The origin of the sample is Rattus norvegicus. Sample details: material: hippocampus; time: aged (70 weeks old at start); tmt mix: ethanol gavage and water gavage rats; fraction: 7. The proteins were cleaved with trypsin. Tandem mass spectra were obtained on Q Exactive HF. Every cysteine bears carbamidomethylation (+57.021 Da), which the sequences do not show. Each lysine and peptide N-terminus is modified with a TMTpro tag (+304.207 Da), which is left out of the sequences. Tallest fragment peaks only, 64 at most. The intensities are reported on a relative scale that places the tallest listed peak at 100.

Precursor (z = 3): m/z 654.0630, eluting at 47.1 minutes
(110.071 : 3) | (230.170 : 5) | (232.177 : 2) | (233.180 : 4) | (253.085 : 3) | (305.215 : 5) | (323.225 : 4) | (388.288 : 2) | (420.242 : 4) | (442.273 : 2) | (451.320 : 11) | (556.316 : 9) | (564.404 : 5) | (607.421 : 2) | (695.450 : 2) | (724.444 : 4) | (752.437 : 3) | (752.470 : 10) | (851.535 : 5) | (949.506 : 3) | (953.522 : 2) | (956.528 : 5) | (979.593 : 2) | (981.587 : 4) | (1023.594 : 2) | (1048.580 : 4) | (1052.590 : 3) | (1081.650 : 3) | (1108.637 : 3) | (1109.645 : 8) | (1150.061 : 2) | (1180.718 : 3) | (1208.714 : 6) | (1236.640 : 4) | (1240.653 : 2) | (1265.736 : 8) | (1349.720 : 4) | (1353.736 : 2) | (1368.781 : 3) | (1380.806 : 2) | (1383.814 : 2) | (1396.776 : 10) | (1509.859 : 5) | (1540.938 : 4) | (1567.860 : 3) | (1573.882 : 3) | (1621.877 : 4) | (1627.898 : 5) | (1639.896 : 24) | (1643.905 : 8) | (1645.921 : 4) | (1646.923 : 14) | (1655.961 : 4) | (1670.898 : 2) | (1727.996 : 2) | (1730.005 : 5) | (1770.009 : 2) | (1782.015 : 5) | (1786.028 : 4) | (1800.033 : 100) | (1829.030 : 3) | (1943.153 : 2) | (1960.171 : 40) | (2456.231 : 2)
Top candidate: DKEQVGMIK
Estimated confidence: 99%
Molecular formula: C68[13C]21H153N15[15N]6O24S
Theoretical neutral mass: 1959.1645 Da
Intensity explained: 34%
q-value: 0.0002
Measured neutral mass: 1959.167 Da
Annotated peaks:
(110.071 : 3) <unassigned> | (230.170 : 5) <unassigned> | (232.177 : 2) <unassigned> | (233.180 : 4) <unassigned> | (253.085 : 3) <unassigned> | (305.215 : 5) <whole tag> | (323.225 : 4) <unassigned> | (388.288 : 2) <unassigned> | (420.242 : 4) <b1> | (442.273 : 2) <unassigned> | (451.320 : 11) <y1> | (556.316 : 9) <unassigned> | (564.404 : 5) <y2> | (607.421 : 2) <unassigned> | (695.450 : 2) <y3> | (724.444 : 4) <unassigned> | (752.437 : 3) <unassigned> | (752.470 : 10) <y4> | (851.535 : 5) <y5> | (949.506 : 3) <unassigned> | (953.522 : 2) <unassigned> | (956.528 : 5) <unassigned> | (979.593 : 2) <y6> | (981.587 : 4) <b3> | (1023.594 : 2) <unassigned> | (1048.580 : 4) <unassigned> | (1052.590 : 3) <unassigned> | (1081.650 : 3) <a4> | (1108.637 : 3) <y7> | (1109.645 : 8) <b4> | (1150.061 : 2) <unassigned> | (1180.718 : 3) <a5> | (1208.714 : 6) <b5> | (1236.640 : 4) <unassigned> | (1240.653 : 2) <unassigned> | (1265.736 : 8) <b6> | (1349.720 : 4) <unassigned> | (1353.736 : 2) <unassigned> | (1368.781 : 3) <a7> | (1380.806 : 2) <unassigned> | (1383.814 : 2) <unassigned> | (1396.776 : 10) <b7> | (1509.859 : 5) <b8> | (1540.938 : 4) <y8> | (1567.860 : 3) <unassigned> | (1573.882 : 3) <unassigned> | (1621.877 : 4) <unassigned> | (1627.898 : 5) <unassigned> | (1639.896 : 24) <unassigned> | (1643.905 : 8) <unassigned> | (1645.921 : 4) <unassigned> | (1646.923 : 14) <unassigned> | (1655.961 : 4) <unassigned> | (1670.898 : 2) <unassigned> | (1727.996 : 2) <unassigned> | (1730.005 : 5) <unassigned> | (1770.009 : 2) <unassigned> | (1782.015 : 5) <unassigned> | (1786.028 : 4) <unassigned> | (1800.033 : 100) <unassigned> | (1829.030 : 3) <unassigned> | (1943.153 : 2) <unassigned> | (1960.171 : 40) <precursor> | (2456.231 : 2) <unassigned>